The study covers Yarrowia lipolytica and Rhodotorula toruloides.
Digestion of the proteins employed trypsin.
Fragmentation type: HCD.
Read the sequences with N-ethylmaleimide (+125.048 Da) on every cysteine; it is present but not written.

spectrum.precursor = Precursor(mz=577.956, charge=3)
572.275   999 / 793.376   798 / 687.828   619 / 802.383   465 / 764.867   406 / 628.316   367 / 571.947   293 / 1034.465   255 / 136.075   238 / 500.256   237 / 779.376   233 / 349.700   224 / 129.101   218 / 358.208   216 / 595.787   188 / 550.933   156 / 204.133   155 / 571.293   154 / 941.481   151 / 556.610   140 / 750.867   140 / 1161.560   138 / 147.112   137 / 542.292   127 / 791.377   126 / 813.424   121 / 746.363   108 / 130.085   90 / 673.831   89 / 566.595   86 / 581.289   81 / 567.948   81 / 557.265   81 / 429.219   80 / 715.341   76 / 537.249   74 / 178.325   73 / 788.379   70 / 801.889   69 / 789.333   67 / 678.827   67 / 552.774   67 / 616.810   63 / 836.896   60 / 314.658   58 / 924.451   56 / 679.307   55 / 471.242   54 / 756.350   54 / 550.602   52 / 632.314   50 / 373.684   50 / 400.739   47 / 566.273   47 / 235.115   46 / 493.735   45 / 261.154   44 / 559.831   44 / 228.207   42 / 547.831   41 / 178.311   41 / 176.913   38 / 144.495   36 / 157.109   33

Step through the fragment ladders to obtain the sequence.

Precursor m/z = 577.956, charge = 3+, neutral mass = 1730.846 Da.

From the C-terminus, the y series, with water plus one proton (19.018) as its origin:
y1 147.112: +128.094 = K
y2 204.133: +57.021 = G
y3 261.154: +57.021 = G
y4 358.208: +97.054 = P
y6 542.292: +184.084 = possibly P + S
y8 813.424: +271.132 = possibly D + R
y9 941.481: +128.057 = Q
y11 1161.560: +220.079 = possibly G + Y
From the end of the y ladder to the whole peptide (MH+): 570.29 = a gap, not read here

b ladder, read from the N-terminal end, beginning with a proton (1.007):
b? 429.219: +428.212 = a gap, not read here
b? 500.256: +71.037 = A
b? 571.293: +71.037 = A
b? 628.316: +57.023 = G
b? 791.377: +163.061 = Y
b? 1034.465: +243.088 = possibly D + Q, or E + N, or G + W

The complement of y 813.424 lies 115.03 from b 1034.465: D
The complement of y 542.292 lies 156.10 from b 1034.465: R

Result: [428.212]AAGYQDR[184.084]PGGK, incomplete where a mass is shown.

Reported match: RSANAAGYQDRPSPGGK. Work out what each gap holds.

The gap of 428.212 is RSAN, calculated 428.213.
The gap of 184.084 is PS, calculated 184.085.
The peptide's calculated mass is 1730.845 Da.

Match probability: 99%
Annotation: y1-H2O (129.101), y1-NH3 (130.085), immonium Y (136.075), y1 (147.112), y2 (204.133), y3 (261.154), b7++ (314.658), y7++ (349.700), y4 (358.208), b4 (429.219), y9++ (471.242), b5 (500.256), y6 (542.292), y10++ (552.774), b6 (571.293), precursor-H2O+++ (571.947), precursor-NH3+++ (572.275), y11++ (581.289), b11++ (595.787), y12++ (616.810), b7 (628.316), b13-H2O++ (678.827), b13-NH3++ (679.307), b13++ (687.828), b15-NH3++ (756.350), b15++ (764.867), y16-H2O++ (779.376), y16++ (788.379), b8 (791.377), b16++ (793.376), y8 (813.424), y9-NH3 (924.451), y9 (941.481), b10 (1034.465), y11 (1161.560)